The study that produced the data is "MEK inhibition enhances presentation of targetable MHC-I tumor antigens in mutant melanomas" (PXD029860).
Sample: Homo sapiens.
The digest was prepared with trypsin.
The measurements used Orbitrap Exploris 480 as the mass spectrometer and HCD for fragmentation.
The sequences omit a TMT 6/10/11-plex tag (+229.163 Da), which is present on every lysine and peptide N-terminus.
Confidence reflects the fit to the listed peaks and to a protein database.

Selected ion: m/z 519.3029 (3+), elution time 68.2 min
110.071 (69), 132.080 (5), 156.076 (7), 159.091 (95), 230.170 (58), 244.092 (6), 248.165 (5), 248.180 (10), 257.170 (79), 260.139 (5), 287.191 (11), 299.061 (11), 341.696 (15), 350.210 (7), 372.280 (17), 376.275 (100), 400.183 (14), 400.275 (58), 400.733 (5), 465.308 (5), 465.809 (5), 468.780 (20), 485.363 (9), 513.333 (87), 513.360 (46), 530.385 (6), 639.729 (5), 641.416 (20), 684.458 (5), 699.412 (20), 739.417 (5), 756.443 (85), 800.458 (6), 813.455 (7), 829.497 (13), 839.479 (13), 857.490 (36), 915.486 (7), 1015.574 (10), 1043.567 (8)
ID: GIIQDTWHK [0.99]
Formula: C66[13C]8H116N16[15N]2O18 | Calculated mass: 1554.8924 Da | Mass error: -3.6 ppm | Cleavages seen: 8 of 8 | From protein: Ribosome-binding protein 1 (RRBP1, Q9P2E9) | Taxon: Homo sapiens
Assignments: y1 +K = 376.28 | y2 +H = 513.33 | y2++ = 257.17 | y3 +W = 699.41 | y3++ = 350.21 | y4 +T = 800.46 | y4++ = 400.73 | y5 +D = 915.49 | b1 +G = 287.19 | b2 +I = 400.28 | b3 +I = 513.36 | b4 +Q = 641.42 | b5 +D = 756.44 | b6 +T = 857.49 | b7 +W = 1043.57 | y3-NH3++ = 341.70 | b5-NH3 = 739.42 | b6-H2O = 839.48 | a2 = 372.28 | a3 = 485.36 | a6 = 829.50 | a7 = 1015.57 | internal QD = 244.09 | imm H = 110.07 | imm W = 159.09 | whole tag = 230.17